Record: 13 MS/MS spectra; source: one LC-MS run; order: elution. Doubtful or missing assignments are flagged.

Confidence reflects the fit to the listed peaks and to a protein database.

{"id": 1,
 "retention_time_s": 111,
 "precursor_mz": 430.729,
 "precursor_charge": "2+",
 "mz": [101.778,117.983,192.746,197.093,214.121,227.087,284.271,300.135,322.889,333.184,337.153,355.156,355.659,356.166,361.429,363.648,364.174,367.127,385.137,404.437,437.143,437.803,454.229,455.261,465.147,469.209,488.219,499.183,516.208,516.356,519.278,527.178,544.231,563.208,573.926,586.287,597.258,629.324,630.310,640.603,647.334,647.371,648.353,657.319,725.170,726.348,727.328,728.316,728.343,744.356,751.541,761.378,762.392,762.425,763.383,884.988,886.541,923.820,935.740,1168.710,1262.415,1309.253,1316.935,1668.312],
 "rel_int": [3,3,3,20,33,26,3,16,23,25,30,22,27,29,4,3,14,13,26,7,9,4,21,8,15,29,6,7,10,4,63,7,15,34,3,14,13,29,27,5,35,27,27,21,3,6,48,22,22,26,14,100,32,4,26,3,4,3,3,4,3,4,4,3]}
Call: VNQGDTVK
Match confidence: very likely, 90%
Competing matches: -
Formula: C35H61N11O14 | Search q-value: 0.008 | Measured neutral mass: 859.443 Da
Fragment ions: 761.378 -> y7; 519.278 -> y5; 647.334 -> y6; 214.121 -> b2; 629.324 -> y6-18; 630.310 -> y6-17; 744.356 -> y7-17; 197.093 -> b2-17; 597.258 -> b6-18

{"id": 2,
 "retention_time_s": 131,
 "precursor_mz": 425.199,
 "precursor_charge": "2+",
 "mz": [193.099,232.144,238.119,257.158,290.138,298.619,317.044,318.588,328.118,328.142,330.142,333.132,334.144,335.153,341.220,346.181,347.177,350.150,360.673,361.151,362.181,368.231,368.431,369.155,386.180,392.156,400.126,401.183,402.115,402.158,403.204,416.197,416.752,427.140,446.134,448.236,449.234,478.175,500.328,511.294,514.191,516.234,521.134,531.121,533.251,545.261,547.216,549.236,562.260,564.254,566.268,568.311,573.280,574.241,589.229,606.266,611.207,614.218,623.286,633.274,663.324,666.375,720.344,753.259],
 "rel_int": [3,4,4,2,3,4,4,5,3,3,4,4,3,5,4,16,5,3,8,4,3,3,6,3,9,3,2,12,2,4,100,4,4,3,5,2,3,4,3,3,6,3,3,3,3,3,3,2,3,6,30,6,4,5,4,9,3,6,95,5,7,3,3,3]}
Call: EPGYGNGR
Match confidence: near certain, 99%
Competing matches: -
Formula: C35H52N12O13 | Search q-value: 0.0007 | Measured neutral mass: 848.383 Da
Fragment ions: 403.204 -> y4; 623.286 -> y6; 566.268 -> y5; 346.181 -> y3; 386.180 -> y4-17; 606.266 -> y6-17; 360.673 -> y7(2+); 232.144 -> y2; 416.197 -> p-18(2+); 392.156 -> GYGN internal; 720.344 -> y7; 549.236 -> y5-17

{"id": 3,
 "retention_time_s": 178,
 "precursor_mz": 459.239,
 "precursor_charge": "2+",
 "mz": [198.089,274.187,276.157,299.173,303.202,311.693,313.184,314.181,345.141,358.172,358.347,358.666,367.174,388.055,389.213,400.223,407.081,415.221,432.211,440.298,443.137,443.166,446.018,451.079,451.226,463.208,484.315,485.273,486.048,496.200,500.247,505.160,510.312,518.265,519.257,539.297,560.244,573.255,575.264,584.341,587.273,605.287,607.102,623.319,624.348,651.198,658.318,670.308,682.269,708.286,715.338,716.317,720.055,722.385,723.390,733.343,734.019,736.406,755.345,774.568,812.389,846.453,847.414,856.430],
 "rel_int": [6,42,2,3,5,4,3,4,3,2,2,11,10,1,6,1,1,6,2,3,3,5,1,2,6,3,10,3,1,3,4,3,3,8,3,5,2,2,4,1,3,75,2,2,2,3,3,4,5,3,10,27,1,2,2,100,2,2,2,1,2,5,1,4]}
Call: ALQSEDVR
Match confidence: near certain, 99%
Competing matches: -
Formula: C37H64N12O15 | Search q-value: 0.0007 | Measured neutral mass: 916.463 Da
Fragment ions: 733.343 -> y6; 605.287 -> y5; 274.187 -> y2; 716.317 -> y6-17; 358.666 -> y6-17(2+); 715.338 -> y6-18; 367.174 -> y6(2+); 518.265 -> y4; 389.213 -> y3; 500.247 -> y4-18; 345.141 -> QSE internal; 313.184 -> b3; 587.273 -> y5-18; 358.172 -> y6-18(2+); 400.223 -> b4

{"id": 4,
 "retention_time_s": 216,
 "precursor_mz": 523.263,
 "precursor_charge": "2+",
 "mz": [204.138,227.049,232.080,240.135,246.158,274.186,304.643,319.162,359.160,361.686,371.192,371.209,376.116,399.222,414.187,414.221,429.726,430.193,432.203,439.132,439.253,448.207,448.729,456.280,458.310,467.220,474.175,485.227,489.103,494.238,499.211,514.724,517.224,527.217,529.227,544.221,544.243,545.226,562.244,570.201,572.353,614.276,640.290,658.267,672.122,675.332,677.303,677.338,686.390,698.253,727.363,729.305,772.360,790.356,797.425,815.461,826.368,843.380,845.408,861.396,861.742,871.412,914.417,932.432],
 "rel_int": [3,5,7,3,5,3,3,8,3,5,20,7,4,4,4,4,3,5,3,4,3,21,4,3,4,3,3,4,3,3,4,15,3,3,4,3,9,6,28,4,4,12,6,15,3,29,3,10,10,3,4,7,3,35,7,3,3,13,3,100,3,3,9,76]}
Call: IAADLNEDGK
Match confidence: near certain, 99%
Competing matches: -
Formula: C43H72N12O18 | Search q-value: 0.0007 | Measured neutral mass: 1044.511 Da
Fragment ions: 861.396 -> y8; 932.432 -> y9; 790.356 -> y7; 675.332 -> y6; 562.244 -> y5; 448.207 -> y4; 371.192 -> b4; 843.380 -> y8-18; 914.417 -> y9-18; 319.162 -> y3; 545.226 -> y5-17; 430.193 -> y4-18; 727.363 -> b7

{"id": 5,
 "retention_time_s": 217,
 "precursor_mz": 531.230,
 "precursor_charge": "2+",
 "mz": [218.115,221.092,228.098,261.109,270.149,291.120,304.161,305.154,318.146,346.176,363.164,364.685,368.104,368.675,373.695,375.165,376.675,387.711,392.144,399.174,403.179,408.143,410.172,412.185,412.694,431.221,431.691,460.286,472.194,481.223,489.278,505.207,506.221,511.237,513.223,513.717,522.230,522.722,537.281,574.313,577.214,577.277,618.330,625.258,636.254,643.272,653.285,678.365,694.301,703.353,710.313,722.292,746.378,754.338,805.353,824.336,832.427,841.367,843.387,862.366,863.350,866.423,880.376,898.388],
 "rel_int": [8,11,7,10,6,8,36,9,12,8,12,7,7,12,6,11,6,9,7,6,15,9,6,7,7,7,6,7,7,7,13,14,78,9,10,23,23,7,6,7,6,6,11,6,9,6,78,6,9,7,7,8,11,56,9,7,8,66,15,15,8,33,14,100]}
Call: YGSTFSDER
Match confidence: near certain, 99%
Competing matches: -
Formula: C45H64N12O18 | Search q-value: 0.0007 | Measured neutral mass: 1060.445 Da
Fragment ions: 898.388 -> y8; 653.285 -> y5; 506.221 -> y4; 841.367 -> y7; 754.338 -> y6; 304.161 -> y2; 522.230 -> p-18(2+); 880.376 -> y8-18; 318.146 -> y5-18(2+); 221.092 -> b2; 412.185 -> y7-18(2+); 824.336 -> y7-17; 522.722 -> p-17(2+); 625.258 -> b6-18; 643.272 -> b6

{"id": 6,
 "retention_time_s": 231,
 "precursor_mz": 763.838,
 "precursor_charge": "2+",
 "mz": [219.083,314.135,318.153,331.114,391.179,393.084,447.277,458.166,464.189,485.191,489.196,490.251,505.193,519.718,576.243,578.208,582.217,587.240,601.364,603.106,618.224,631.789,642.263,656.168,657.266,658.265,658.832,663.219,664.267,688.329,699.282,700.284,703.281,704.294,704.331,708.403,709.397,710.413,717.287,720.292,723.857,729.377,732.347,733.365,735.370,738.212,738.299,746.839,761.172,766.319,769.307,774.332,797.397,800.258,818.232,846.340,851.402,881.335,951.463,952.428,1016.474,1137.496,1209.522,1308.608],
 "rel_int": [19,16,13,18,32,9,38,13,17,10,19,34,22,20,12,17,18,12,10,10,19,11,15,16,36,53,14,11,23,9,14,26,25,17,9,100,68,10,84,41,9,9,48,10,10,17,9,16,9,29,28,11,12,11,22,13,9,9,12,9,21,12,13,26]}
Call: M(+15.99)AVEETGM(+15.99)GVVEDK
Match confidence: very likely, 90%
Competing matches: -
Formula: C61H103N15O26S2 | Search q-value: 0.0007 | Measured neutral mass: 1525.661 Da
Fragment ions: 490.251 -> y4; 391.179 -> y3; 1308.608 -> y12; 219.083 -> b2; 1209.522 -> y11; 318.153 -> b3; 576.243 -> b5; 951.463 -> y9; 881.335 -> b8

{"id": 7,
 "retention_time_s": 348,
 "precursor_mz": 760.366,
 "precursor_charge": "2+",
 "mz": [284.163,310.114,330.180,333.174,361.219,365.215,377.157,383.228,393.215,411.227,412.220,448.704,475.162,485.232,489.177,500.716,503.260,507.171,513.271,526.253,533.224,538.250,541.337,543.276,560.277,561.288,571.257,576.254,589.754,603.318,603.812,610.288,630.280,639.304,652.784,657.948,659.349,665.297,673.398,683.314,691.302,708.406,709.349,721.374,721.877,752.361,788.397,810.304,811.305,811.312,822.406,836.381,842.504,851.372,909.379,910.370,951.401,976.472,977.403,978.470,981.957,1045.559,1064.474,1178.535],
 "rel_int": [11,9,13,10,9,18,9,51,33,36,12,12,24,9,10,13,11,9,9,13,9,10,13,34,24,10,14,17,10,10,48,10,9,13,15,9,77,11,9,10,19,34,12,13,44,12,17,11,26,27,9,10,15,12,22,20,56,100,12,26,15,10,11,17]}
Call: ELVNIDGDSESVSR
Match confidence: very likely, 90%
Competing matches: -
Formula: C61H102N18O27 | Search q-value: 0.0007 | Measured neutral mass: 1518.717 Da
Fragment ions: 951.401 -> y9; 560.277 -> y5-17; 1178.535 -> y11; 639.304 -> y12(2+); 1064.474 -> y10; 836.381 -> y8; 361.219 -> y3

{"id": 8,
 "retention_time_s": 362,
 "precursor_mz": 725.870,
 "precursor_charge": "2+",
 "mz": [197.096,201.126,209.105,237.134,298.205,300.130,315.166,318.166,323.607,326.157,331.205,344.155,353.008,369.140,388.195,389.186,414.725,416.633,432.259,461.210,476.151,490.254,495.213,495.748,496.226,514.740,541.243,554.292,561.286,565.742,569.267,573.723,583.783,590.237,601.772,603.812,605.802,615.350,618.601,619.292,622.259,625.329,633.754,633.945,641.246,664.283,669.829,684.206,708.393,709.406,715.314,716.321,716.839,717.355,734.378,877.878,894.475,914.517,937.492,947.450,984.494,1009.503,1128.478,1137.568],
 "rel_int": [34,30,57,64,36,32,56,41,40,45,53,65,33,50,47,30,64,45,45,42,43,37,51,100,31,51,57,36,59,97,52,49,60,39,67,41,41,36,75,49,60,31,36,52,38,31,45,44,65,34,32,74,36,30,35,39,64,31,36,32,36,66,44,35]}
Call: TIVNNSITQSMSR
Match confidence: toss-up, 60%
Competing matches: -
Measured neutral mass: 1449.725 Da
Fragment ions: 569.267 -> y10(2+); 717.355 -> p-17(2+)

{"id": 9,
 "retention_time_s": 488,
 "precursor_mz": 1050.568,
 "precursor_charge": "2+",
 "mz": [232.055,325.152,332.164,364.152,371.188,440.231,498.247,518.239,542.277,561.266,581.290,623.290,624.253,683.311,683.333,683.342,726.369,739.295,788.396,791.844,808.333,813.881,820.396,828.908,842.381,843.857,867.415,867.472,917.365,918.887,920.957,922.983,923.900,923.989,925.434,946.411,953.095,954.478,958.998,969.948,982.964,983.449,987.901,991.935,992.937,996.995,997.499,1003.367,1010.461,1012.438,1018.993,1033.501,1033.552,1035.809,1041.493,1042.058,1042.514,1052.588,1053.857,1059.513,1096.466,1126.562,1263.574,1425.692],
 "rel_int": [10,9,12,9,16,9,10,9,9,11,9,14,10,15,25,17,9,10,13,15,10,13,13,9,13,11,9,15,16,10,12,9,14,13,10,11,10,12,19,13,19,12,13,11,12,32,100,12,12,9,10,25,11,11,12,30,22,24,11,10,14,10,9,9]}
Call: IAADLNEDGKVNSTDLLALK
Match confidence: very likely, 90%
Competing matches: -
Formula: C90H154N24O33 | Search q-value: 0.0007 | Measured neutral mass: 2099.121 Da
Fragment ions: 371.188 -> b4; 842.381 -> b8; 820.396 -> b16-17(2+); 920.957 -> b18(2+); 1010.461 -> b10-17; 1126.562 -> b11; 828.908 -> b16(2+); 922.983 -> y17(2+); 581.290 -> b6-17

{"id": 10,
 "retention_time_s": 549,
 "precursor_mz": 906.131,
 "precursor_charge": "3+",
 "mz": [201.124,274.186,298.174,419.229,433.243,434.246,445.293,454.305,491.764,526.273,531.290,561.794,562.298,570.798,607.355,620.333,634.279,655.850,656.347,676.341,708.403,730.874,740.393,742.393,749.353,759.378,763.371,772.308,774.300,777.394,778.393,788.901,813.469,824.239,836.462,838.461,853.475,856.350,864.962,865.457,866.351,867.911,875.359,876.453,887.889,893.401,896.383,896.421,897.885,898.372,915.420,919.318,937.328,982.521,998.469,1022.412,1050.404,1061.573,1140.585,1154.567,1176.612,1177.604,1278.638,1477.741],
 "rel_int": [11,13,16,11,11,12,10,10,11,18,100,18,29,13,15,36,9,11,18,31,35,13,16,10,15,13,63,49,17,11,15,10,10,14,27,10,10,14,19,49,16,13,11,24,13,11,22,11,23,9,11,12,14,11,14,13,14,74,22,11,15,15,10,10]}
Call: IVLQGNDIESAVAETDPQTQYGIVR
Match confidence: very likely, 85%
Competing matches: -
Formula: C117H190N32O42 | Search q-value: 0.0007 | Measured neutral mass: 2715.371 Da
Fragment ions: 531.290 -> y9(2+); 1061.573 -> y9; 836.462 -> y7; 1140.585 -> b11; 740.393 -> b7; 607.355 -> y5; 274.186 -> y2; 433.243 -> YGIV internal; 982.521 -> b9; 853.475 -> b8; 1477.741 -> y13; 788.901 -> y14(2+); 454.305 -> b4

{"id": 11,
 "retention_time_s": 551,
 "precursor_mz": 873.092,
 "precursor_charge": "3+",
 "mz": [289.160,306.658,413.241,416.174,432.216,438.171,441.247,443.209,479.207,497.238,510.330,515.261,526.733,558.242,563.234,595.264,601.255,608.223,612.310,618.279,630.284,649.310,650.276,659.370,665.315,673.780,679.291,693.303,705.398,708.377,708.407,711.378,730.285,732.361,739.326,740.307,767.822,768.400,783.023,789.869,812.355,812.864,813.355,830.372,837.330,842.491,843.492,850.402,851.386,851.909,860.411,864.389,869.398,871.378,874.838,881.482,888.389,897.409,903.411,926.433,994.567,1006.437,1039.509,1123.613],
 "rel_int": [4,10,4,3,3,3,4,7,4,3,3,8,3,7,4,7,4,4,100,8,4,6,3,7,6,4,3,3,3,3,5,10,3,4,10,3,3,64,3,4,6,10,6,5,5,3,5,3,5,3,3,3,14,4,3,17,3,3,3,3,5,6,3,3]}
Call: IEAEDYDGINSSSIEIIGVPPEGGR
Match confidence: very likely, 90%
Competing matches: -
Formula: C112H177N29O43 | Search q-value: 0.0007 | Measured neutral mass: 2616.254 Da
Fragment ions: 612.310 -> y6; 768.400 -> y8; 881.482 -> y9; 306.658 -> y6(2+); 711.378 -> y7; 515.261 -> y5; 558.242 -> b5; 443.209 -> b4; 1006.437 -> b9; 994.567 -> y10; 289.160 -> y3; 413.241 -> EIIG internal; 441.247 -> y9(2+); 1123.613 -> y11

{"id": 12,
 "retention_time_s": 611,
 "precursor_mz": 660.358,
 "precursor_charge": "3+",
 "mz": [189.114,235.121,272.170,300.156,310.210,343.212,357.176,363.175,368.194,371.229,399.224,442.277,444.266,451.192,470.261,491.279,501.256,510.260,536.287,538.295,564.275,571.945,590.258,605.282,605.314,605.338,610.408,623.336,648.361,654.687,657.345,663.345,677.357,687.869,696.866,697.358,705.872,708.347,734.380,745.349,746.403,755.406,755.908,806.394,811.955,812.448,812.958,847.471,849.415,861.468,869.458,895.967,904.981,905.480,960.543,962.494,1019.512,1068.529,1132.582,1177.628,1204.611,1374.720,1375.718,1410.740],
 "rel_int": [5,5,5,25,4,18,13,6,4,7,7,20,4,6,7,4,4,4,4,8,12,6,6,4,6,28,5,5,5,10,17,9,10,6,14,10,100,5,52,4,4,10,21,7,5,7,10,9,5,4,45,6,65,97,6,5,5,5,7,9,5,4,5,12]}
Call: GIADLVPHSELIEYVAPR
Match confidence: near certain, 99%
Competing matches: -
Formula: C90H143N23O27 | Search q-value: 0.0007 | Measured neutral mass: 1978.052 Da
Fragment ions: 705.872 -> y12(2+); 905.480 -> y16(2+) isotope; 904.981 -> y16(2+); 734.380 -> y6; 869.458 -> y15(2+); 605.338 -> y5; 300.156 -> IAD internal; 442.277 -> y4; 343.212 -> y3; 657.345 -> y11(2+); 696.866 -> y12-18(2+); 357.176 -> b4; 564.275 -> PHSEL internal; 1410.740 -> y12; 677.357 -> PHSELI internal; 697.358 -> y12-17(2+); 755.406 -> y13(2+); 654.687 -> p-17(3+); 847.471 -> y7; 1132.582 -> b11; 399.224 -> ADLV internal; 470.261 -> b5; 451.192 -> PHSE internal; 687.869 -> b13(2+); 960.543 -> y8; 895.967 -> y16-18(2+); 648.361 -> b7-18; 811.955 -> y14(2+); 272.170 -> y2; 1375.718 -> b13 isotope; 623.336 -> b12(2+); 1019.512 -> b10; 536.287 -> y9-18(2+); 746.403 -> y13-18(2+); 310.210 -> LVP internal; 501.256 -> b10-18(2+); 1374.720 -> b13; 510.260 -> b10(2+)

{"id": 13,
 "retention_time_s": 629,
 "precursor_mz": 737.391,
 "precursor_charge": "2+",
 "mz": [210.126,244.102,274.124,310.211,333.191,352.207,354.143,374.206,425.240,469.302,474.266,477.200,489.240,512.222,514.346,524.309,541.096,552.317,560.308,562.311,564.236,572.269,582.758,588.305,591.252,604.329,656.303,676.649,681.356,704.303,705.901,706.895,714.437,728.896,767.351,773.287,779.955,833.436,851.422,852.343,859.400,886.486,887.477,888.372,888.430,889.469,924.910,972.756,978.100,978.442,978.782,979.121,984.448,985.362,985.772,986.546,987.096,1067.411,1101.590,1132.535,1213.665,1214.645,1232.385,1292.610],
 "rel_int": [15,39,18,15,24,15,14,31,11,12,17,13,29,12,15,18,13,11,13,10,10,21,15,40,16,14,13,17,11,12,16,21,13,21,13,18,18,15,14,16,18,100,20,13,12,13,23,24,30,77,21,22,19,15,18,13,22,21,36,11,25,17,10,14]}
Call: IM(+15.99)LDVPAMIIEGR
Match confidence: very likely, 90%
Competing matches: -
Formula: C64H112N16O19S2 | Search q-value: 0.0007 | Measured neutral mass: 1472.767 Da
Fragment ions: 886.486 -> y8; 588.305 -> b5; 374.206 -> b3; 489.240 -> b4; 1213.665 -> y11; 524.309 -> b5-64; 474.266 -> y4; 310.211 -> b3-64; 560.308 -> a5; 425.240 -> b4-64

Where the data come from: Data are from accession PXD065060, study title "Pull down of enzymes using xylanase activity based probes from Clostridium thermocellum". Derived from Acetivibrio thermocellus DSM 2360. The protease here was trypsin. Note that the instrument was timsTOF HT.